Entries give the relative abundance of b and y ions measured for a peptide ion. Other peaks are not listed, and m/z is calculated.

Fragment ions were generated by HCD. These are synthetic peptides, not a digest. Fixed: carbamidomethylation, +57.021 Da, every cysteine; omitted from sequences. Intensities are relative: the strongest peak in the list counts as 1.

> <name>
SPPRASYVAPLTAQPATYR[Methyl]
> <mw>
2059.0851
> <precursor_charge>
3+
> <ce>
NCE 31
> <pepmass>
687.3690
# m/z|intensité|attribution
185.092|0.01|b2
189.135|0.05|y1
311.171|0.09|y5++
352.198|0.01|y2
380.193|0.03|b7++
429.727|0.07|b8++
453.246|0.03|y3
465.246|0.11|b9++
513.772|0.12|b10++
524.283|0.06|y4
566.311|0.12|y10++
570.314|0.02|b11++
620.838|0.04|b12++
621.336|1.00|y5
656.356|0.01|b13++
749.394|0.21|y6
759.378|0.10|b7
820.431|0.22|y7
858.447|0.19|b8
921.479|0.29|y8
929.484|0.81|b9
1034.563|0.07|y9
1131.616|0.14|y10
1139.621|0.07|b11
1202.653|0.02|y11
1240.668|0.03|b12
1311.706|0.04|b13
1439.764|0.02|b14

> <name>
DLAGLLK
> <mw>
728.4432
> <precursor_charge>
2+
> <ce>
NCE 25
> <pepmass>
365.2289
# m/z|intensité|attribution
147.113|0.08|y1
229.118|0.24|b2
260.197|0.10|y2
300.155|0.02|b3
307.715|0.03|y6++
357.177|0.01|b4
373.281|0.01|y3
430.302|0.23|y4
470.261|0.01|b5
501.340|1.00|y5
614.424|0.06|y6

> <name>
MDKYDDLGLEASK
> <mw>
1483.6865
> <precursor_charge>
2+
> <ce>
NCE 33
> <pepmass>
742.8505
# m/z|intensité|attribution
147.113|0.34|y1
234.145|0.63|y2
247.075|0.16|b2
305.182|0.65|y3
375.170|0.26|b3
434.225|0.44|y4
526.242|0.02|b9++
538.233|0.44|b4
547.309|0.15|y5
590.763|0.03|b10++
604.330|0.57|y6
619.817|0.73|y11++
626.282|0.01|b11++
653.260|0.18|b5
677.330|0.36|y12++
717.414|0.53|y7
768.287|0.15|b6
832.441|0.36|y8
881.371|0.07|b7
938.392|0.10|b8
947.468|0.86|y9
1051.476|0.06|b9
1110.531|1.00|y10
1180.519|0.05|b10
1238.626|0.11|y11
1251.556|0.04|b11
1338.588|0.02|b12
1353.653|0.09|y12

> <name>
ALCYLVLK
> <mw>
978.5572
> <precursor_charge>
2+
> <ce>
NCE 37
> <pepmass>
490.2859
# m/z|intensité|attribution
147.113|0.72|y1
185.128|0.49|b2
260.197|1.00|y2
345.159|0.16|b3
359.265|0.74|y3
398.225|0.07|y6++
454.767|0.01|y7++
472.349|0.53|y4
635.413|0.59|y5
795.443|0.87|y6
908.527|0.03|y7

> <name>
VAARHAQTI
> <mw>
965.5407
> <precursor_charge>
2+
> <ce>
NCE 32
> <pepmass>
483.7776
# m/z|intensité|attribution
132.102|0.17|y1
171.113|0.27|b2
233.150|0.58|y2
303.677|0.26|b6++
367.706|1.00|b7++
398.251|0.21|b4
418.230|0.29|b8++
434.243|0.17|y8++
535.310|0.37|b5
606.347|0.84|b6
725.405|0.11|y6
734.406|0.88|b7
796.442|0.46|y7
867.480|0.44|y8

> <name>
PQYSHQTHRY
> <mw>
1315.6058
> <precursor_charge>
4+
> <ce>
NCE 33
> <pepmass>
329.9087
# m/z|intensité|attribution
182.081|0.05|y1
226.119|0.44|b2
238.124|0.23|y3++
281.140|0.10|y6+++
288.648|0.06|y4++
310.151|0.04|y7+++
338.182|0.59|y2
389.182|0.12|b3
421.207|0.39|y6++
464.723|0.30|y7++
475.241|0.71|y3
490.223|0.04|b8++
576.289|0.87|y4
704.347|1.00|y5
841.406|0.08|y6

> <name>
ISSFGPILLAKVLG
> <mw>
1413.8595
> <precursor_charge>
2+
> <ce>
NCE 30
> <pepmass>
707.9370
# m/z|intensité|attribution
189.123|0.74|y2
201.123|1.00|b2
288.155|0.26|b3
288.192|0.15|y3
416.287|0.59|y4
435.224|0.08|b4
462.318|0.49|y9++
487.324|0.69|y5
490.829|0.08|y10++
492.245|0.16|b5
564.363|0.08|y11++
589.298|0.14|b6
600.408|0.61|y6
607.879|0.03|y12++
613.879|0.12|b12++
702.382|0.23|b7
713.492|0.53|y7
815.466|0.22|b8
826.576|0.07|y8
923.629|0.57|y9
928.550|0.16|b9
980.650|0.65|y10
999.587|0.15|b10
1127.719|0.23|y11
1214.751|0.23|y12
1226.751|0.47|b12
1301.783|0.26|y13

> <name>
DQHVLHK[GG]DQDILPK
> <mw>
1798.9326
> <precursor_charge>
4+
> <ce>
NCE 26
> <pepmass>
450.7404
# m/z|intensité|attribution
147.113|0.21|y1
179.128|0.02|y3++
235.670|0.02|y4++
244.093|0.09|b2
244.166|1.00|y2
357.250|0.74|y3
363.181|0.04|b8+++
381.152|0.06|b3
444.209|0.17|b10+++
470.334|0.19|y4
480.220|0.08|b4
481.904|0.04|b11+++
519.623|0.21|y12+++
544.268|0.15|b8++
585.361|0.14|y5
593.304|0.07|b5
608.297|0.09|b9++
665.810|0.40|b10++
722.352|0.25|b11++
828.446|0.03|y7

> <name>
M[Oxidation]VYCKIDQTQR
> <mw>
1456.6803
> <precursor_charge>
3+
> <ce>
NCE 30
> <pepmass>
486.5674
# m/z|intensité|attribution
175.119|0.14|y1
247.111|0.14|b2
303.178|0.07|y2
380.701|0.03|y6++
404.225|0.27|y3
410.174|0.09|b3
444.749|0.26|y7++
524.764|0.72|y8++
532.284|0.46|y4
570.205|0.03|b4
606.296|1.00|y9++
647.311|0.84|y5
655.830|0.21|y10++
760.395|0.46|y6
888.490|0.27|y7
1048.520|0.05|y8

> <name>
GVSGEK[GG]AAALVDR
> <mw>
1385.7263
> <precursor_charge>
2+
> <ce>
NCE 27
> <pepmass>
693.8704
# m/z|intensité|attribution
157.097|0.08|b2
175.119|0.11|y1
244.129|0.04|b3
290.146|0.17|y2
301.151|0.02|b4
372.188|0.02|b7++
389.214|0.19|y3
430.193|0.06|b5
479.277|0.16|y8++
502.298|0.22|y4
543.799|0.08|y9++
572.309|0.31|y10++
573.336|0.31|y5
606.815|0.11|b12++
615.826|1.00|y11++
644.373|0.48|y6
665.360|0.16|y12++
672.331|0.17|b6
715.410|0.69|y7
743.368|0.13|b7
814.405|0.10|b8
885.442|0.08|b9
957.548|0.33|y8
998.527|0.08|b10
1086.590|0.07|y9
1097.595|0.07|b11
1143.612|0.13|y10
1212.622|0.04|b12
1230.644|0.17|y11

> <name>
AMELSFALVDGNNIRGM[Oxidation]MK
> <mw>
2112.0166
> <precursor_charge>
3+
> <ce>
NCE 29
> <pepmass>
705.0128
# m/z|intensité|attribution
203.085|0.38|b2
332.127|0.34|b3
445.212|0.04|b4
482.210|0.03|y4
518.755|0.11|y9++
576.268|0.22|y10++
625.803|0.30|y11++
682.345|0.53|y12++
717.863|0.53|y13++
791.397|0.62|y14++
834.913|1.00|y15++
891.456|0.59|y16++
955.977|0.69|y17++
1036.503|0.19|y9
1151.530|0.24|y10
1250.598|0.07|y11

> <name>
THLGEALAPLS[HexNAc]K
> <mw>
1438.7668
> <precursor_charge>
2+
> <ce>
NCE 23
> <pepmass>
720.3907
# m/z|intensité|attribution
147.113|0.04|y1
239.114|1.00|b2
352.198|0.65|b3
409.219|0.05|b4
538.262|0.14|b5
601.337|0.03|y10++
609.299|0.12|b6
722.383|0.16|b7
793.420|0.41|b8
1003.557|0.11|b10

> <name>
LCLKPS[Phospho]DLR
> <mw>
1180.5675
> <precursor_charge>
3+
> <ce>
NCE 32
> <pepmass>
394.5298
# m/z|intensité|attribution
175.119|0.16|y1
274.122|0.21|b2
288.203|1.00|y2
334.144|0.07|y5++
398.192|0.05|y6++
403.230|0.05|y3
454.734|0.01|y7++
570.228|0.01|y4
667.281|0.03|y5

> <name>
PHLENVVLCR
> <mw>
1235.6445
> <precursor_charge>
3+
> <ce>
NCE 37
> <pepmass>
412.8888
# m/z|intensité|attribution
175.119|0.35|y1
224.620|0.02|y3++
235.119|0.83|b2
239.126|0.02|b4++
296.148|0.02|b5++
335.150|0.24|y2
348.203|0.13|b3
448.234|1.00|y3
477.246|0.15|b4
547.302|0.44|y4
591.289|0.30|b5
646.370|0.03|y5
690.357|0.10|b6